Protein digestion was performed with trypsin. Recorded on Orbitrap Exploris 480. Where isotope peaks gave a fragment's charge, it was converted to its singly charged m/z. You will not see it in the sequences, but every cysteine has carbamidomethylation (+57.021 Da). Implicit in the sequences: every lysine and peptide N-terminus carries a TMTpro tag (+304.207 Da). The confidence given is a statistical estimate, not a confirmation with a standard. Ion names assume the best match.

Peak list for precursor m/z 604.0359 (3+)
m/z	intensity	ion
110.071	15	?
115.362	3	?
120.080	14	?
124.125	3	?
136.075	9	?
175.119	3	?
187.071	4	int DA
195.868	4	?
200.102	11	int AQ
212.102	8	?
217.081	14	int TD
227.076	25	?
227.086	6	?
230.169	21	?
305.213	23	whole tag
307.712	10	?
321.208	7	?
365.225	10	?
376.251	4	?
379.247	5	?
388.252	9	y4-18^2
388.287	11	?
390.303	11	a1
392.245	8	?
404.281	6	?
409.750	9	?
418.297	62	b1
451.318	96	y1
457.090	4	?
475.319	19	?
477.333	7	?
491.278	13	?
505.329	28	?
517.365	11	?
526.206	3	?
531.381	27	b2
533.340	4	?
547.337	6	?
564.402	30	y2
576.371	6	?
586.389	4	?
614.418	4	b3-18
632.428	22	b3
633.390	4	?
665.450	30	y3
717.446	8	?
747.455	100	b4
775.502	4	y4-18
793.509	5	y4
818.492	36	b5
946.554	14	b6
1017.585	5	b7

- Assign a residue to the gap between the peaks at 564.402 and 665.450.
  The gap comes to 101.048. The residue that fits is threonine (T), residue mass 101.048.

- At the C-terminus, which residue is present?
  K (lysine).

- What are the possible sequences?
  * LLTDAQAQTIK (confidence 99%)

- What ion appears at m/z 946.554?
  The m/z 946.554 peak is b6, meaning the first 6 residues (LLTDAQ), charge 1+.

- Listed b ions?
  b1, b2, b3, b4, b5, b6 and b7.

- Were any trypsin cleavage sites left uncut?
  Zero.